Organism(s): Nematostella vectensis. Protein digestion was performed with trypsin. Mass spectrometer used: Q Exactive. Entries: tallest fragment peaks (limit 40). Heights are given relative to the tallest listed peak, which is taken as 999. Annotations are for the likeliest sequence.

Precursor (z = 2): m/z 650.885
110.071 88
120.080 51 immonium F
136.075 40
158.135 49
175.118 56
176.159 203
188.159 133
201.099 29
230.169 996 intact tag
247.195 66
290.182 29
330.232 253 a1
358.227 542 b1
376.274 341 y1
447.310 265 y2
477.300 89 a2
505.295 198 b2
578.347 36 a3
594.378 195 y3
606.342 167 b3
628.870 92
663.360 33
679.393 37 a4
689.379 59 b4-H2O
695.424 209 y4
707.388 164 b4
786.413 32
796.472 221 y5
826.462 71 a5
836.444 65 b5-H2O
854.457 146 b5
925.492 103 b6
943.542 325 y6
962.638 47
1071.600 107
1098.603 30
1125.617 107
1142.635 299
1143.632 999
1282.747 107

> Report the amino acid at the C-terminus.
K, lysine.

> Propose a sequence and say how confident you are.
[TMT6plex]-QFTTFAK[TMT6plex] (0.99)